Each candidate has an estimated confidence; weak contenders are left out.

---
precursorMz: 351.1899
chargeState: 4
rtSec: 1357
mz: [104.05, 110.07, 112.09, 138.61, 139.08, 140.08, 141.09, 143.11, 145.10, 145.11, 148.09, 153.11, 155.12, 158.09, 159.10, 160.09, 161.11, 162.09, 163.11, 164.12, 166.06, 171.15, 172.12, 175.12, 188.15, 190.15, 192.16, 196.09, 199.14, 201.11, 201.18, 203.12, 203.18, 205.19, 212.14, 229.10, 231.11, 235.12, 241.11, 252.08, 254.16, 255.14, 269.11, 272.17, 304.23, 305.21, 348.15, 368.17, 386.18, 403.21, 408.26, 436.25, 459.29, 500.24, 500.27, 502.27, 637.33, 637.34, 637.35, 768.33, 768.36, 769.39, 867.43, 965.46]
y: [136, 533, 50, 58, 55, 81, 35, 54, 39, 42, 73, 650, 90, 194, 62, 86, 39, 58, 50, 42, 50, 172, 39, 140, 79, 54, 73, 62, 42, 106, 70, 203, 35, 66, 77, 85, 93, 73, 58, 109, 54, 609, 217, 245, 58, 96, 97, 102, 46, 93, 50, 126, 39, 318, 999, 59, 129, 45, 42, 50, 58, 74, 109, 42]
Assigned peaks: 175.12 [y1 +R] | 272.17 [y2 +P] | 403.21 [y3 +M] | 500.27 [y4 +P] | 637.33 [y5 +H] | 768.36 [y6 +M] | 867.43 [y7 +V] | 436.25 [b1 +(+304.21)-M] | 158.09 [y1-17] | 255.14 [y2-17] | 386.18 [y3-17] | 408.26 [a1] | 199.14 [VV internal] | 201.11 [PM-28 internal] | 203.12 [VM-28 internal] | 229.10 [PM internal] | 231.11 [VM internal] | 235.12 [HP internal] | 269.11 [MH internal] | 368.17 [VMH internal] | 104.05 [M immonium] | 110.07 [H immonium] | 112.09 [R-17 immonium] | 305.21 [intact tag]
Proposed peptide: (+304.21)-MVVMHPMPR
How sure: 99%
Modifications: an iTRAQ 8-plex tag on the N-terminus; Chemical formula: C54[13C]7H104N17[15N]O13S3; Calculated mass: 1400.7398 Da; Mass error: -6.6 ppm; Explained intensity: 58%; Backbone bonds with an ion: 8 of 8; Precursor neutral mass: 1400.730 Da; Residues the ladder does not order: none

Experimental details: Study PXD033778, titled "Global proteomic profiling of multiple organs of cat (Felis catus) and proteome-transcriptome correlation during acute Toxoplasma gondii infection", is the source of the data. Source organism: Felis catus. Sample conditions: time: 7 days post-infection. Digestion of the proteins employed trypsin. For these measurements the instrument was TripleTOF 5600.